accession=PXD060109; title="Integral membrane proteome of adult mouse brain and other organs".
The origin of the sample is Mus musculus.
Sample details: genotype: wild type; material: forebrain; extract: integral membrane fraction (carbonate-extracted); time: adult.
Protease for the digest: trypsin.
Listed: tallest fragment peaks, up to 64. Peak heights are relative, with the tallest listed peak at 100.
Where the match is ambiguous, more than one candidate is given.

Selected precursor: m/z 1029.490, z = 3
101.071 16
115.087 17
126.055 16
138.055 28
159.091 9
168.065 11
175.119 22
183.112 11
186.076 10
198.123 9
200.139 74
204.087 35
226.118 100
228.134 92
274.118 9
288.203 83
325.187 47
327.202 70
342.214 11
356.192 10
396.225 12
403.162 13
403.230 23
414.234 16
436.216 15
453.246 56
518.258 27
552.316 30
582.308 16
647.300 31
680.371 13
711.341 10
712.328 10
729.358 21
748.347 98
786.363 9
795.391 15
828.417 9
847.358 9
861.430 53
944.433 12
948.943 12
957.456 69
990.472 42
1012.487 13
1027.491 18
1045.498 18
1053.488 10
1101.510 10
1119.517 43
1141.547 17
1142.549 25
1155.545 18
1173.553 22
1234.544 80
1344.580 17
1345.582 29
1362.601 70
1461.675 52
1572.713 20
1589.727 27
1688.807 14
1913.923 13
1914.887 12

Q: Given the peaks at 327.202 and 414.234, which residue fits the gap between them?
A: For a gap of 87.032, the match is serine (S), with residue mass 87.032.

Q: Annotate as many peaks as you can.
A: 101.071: immonium Q; 159.091: immonium W; 175.119: y(1); 198.123: int. QP-CO; 200.139: a(2); 226.118: int. QP; 228.134: b(2); 274.118: int. SW; 288.203: y(2); 325.187: int. PQV; 327.202: b(3); 356.192: int. QVQ; 396.225: b(4)-H2O; 403.162: int. SWE; 403.230: y(3); 414.234: b(4); 453.246: int. QPQV; 518.258: y(4); 552.316: int. PQVQV; 582.308: b(5)-H2O; 647.300: y(5); 680.371: int. PQVQVQ; 711.341: b(6)-H2O; 712.328: b(6)-NH3; 729.358: b(6); 748.347: y(6); 786.363: y(13)-H2O^2; 861.430: y(7); 948.943: y(16)-NH3^2; 957.456: y(16)^2; 990.472: y(8); 1012.487: y(17)-H2O^2; 1027.491: b(9)-H2O; 1045.498: b(9); 1101.510: y(9)-H2O; 1119.517: y(9); 1155.545: b(10)-H2O; 1173.553: b(10); 1234.544: y(10); 1344.580: y(11)-H2O; 1345.582: y(11)-NH3; 1362.601: y(11); 1461.675: y(12); 1572.713: y(13)-NH3; 1589.727: y(13); 1688.807: y(14); 1913.923: y(16)

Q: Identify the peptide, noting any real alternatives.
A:
1) NLVSWESQTQPQVQVQDEEITEDDLR [firm]

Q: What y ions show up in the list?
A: y1, y2, y3, y4, y5, y6, y7, y8, y9, y10, y11, y12, y13, y14 and y16.

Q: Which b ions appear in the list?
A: b2, b3, b4, b6, b9 and b10.

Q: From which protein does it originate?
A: Syntaxin-7 (Stx7, O70439), residues 141 to 166.

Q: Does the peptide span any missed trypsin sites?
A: No.